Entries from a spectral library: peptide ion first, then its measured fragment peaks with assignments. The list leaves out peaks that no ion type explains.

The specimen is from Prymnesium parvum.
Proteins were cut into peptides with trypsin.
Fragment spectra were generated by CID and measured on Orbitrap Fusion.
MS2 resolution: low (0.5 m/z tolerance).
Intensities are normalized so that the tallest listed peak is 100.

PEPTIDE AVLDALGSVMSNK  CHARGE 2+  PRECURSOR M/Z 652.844
244.23 4 y2-NH3+
261.16 7 y2+
284.23 6 b3+
331.20 4 y3-NH3+
348.22 34 y3+
399.28 7 b4+
462.23 3 y4-NH3+
470.30 25 b5+
479.21 29 y4+
565.38 6 b6-H2O+
567.75 25 y11++
578.29 11 y5+
583.40 63 b6+
622.29 3 b7-H2O+
640.42 23 b7+
643.94 28 precursor-H2O++
665.35 25 y6+
704.32 4 y7-H2O+
705.31 8 y7-NH3+
706.36 4 y7-NH3+ isotope
709.40 4 b8-H2O+
722.36 100 y7+
727.47 11 b8+
808.46 17 b9-H2O+
826.46 15 b9+
835.47 35 y8+
906.43 13 y9+
939.53 11 b10-H2O+
957.50 25 b10+
1021.53 22 y10+
1044.58 8 b11+
1134.66 16 y11+
1158.74 3 b12+
Posterior probability: 99%

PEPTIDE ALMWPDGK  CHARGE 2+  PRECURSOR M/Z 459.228
147.13 3 y1+
157.14 23 a2+
185.13 38 b2+
204.17 6 y2+
316.18 13 b3+
319.10 7 y3+
367.22 54 y6++
416.23 28 y4+
423.77 7 y7++
450.31 16 precursor-H2O++
474.24 5 a4+
502.28 19 b4+
581.31 5 b5-H2O+
602.33 49 y5+
714.28 7 b6+
733.38 100 y6+
Posterior probability: 99%

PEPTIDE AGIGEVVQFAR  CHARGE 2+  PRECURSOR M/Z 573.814
175.15 11 y1+
242.13 12 b3+
246.16 27 y2+
299.19 7 b4+
393.27 47 y3+
400.28 6 a5+
428.18 26 b5+
499.28 16 a6+
509.19 18 b6-H2O+
509.71 31 y9++
521.30 62 y4+
527.28 49 b6+
564.70 49 precursor-H2O++
598.34 6 a7+
602.35 4 y5-H2O+
608.38 6 b7-H2O+
620.41 100 y5+
626.37 29 b7+
719.44 70 y6+
737.42 5 b8-NH3+
754.44 24 b8+
848.50 20 y7+
901.52 16 b9+
905.49 75 y8+
972.55 19 b10+
Posterior probability: 99%

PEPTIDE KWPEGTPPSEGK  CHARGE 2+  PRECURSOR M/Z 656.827
297.14 4 b2-H2O+
298.15 33 b2-NH3+
315.17 21 b2+
592.80 32 y11++
598.35 2 b5+
614.34 15 y6+
647.82 11 precursor-H2O++
681.34 3 b6-H2O+
715.29 2 y7+
772.32 11 y8+
901.36 3 y9+
998.48 100 y10+
999.46 38 y10+ isotope
1184.59 10 y11+
1185.53 7 y11+ isotope
Posterior probability: 99%